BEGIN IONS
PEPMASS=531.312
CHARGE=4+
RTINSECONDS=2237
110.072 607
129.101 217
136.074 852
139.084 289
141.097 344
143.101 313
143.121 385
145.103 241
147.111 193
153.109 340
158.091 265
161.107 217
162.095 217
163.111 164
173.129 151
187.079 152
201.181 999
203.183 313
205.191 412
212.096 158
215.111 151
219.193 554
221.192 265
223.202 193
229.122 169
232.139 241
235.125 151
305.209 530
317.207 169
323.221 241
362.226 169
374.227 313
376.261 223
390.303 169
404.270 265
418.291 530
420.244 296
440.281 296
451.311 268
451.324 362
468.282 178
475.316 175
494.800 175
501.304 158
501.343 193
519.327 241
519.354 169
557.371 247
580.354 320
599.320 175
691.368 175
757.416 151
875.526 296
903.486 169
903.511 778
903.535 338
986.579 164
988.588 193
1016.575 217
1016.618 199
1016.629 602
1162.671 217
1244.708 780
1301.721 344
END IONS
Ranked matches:
#1 (+304.21)-IRAEELLDGIQEK(+304.21) (99%)
Modified residues: an iTRAQ 8-plex tag on the N-terminus and an iTRAQ 8-plex tag on K13; Elemental formula: C79[13C]14H160N24[15N]2O29; Calculated mass: 2121.2255 Da; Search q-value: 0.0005; From protein: N-acetylneuraminate lyase (NPL, A0ABI7WEC0); Residues: 153-165; Precursor neutral mass: 2121.219 Da; Stretches of unproven order: R2-A3, L7-D8, I10-Q11
Explained peaks: 1244.708 is b8, 903.511 is b5, 305.209 is whole tag, 418.291 is b1, 451.324 is y1, 1301.721 is b9, 580.354 is y2, 557.371 is b2-NH3, 323.221 is b3++, 1016.618 is b6, 390.303 is a1

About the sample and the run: Sampled organism(s): Felis catus. The sample: time: 7 days post-infection. For digestion, trypsin was used. The experiment used TripleTOF 5600 as its mass spectrometer.